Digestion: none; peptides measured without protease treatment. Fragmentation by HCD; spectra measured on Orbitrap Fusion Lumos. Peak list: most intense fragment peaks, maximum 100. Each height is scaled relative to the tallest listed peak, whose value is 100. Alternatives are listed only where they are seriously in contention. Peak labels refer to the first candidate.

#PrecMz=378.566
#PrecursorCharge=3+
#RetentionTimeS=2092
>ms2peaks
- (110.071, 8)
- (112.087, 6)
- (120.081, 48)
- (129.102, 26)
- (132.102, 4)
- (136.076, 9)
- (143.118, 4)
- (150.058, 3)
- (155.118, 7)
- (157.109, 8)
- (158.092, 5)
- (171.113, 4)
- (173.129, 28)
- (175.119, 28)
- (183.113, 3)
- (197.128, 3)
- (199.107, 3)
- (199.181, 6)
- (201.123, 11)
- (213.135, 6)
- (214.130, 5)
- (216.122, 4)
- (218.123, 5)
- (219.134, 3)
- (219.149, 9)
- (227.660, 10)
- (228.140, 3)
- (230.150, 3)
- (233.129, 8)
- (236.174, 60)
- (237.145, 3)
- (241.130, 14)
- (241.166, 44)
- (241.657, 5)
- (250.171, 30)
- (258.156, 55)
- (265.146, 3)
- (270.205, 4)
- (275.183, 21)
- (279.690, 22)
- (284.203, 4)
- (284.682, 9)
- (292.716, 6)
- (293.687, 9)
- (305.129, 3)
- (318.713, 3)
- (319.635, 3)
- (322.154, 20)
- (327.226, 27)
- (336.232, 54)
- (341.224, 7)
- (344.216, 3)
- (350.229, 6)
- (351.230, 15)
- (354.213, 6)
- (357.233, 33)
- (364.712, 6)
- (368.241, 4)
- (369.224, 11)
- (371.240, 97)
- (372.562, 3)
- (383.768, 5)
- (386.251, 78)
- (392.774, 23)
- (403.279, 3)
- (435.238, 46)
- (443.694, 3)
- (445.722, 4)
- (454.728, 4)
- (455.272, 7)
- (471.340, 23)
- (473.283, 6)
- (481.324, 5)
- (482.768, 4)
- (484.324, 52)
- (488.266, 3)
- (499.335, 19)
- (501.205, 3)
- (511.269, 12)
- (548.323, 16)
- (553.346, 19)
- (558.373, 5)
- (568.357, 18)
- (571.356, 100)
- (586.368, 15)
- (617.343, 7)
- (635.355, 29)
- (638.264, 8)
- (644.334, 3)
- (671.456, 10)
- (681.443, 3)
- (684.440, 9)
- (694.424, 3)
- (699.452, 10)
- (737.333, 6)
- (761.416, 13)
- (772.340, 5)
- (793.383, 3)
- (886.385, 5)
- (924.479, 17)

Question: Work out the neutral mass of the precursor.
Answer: First m/z − 1.00728, then × 3: 1132.676 Da.

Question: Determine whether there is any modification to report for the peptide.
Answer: Yes. Mods: oxidation on M8.

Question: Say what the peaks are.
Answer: {"y1": 175.119, "y2": 322.154, "y3": 435.238, "y3++": 218.123, "y4": 548.323, "y5": 635.355, "b2": 258.156, "b3": 386.251, "b4": 499.335, "b4++": 250.171, "b5": 586.368, "b5++": 293.687, "b6": 699.452, "b6++": 350.229, "y1-H2O": 157.109, "y1-NH3": 158.092, "y2-NH3": 305.129, "y3-CH4SO": 371.240, "y4-CH4SO": 484.324, "y5-CH4SO": 571.356, "y5-H2O": 617.343, "y6-CH4SO": 684.440, "b2-NH3": 241.130, "b3-H2O": 368.241, "b3-NH3": 369.224, "b4-H2O": 481.324, "b4-H2O++": 241.166, "b4-NH3++": 241.657, "b5-H2O": 568.357, "b5-H2O++": 284.682, "b6-H2O": 681.443, "b6-H2O++": 341.224, "a4": 471.340, "a5": 558.373, "a6": 671.456, "prec-CH4SO+++": 357.233, "prec-H2O+++": 372.562, "imm(R-NH3)": 112.087}

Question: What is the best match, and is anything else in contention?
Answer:
1) RTKLSLIM(ox)R - secure

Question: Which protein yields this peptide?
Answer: Fragile X messenger ribonucleoprotein 1 (FMR1, Q06787), residues 193 to 201.

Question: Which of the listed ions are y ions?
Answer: y1, y2, y3, y4 and y5.

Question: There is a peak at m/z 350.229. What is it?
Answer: The signal at m/z 350.229 is annotated b6++: the first 6 residues (RTKLSL), charge 2+.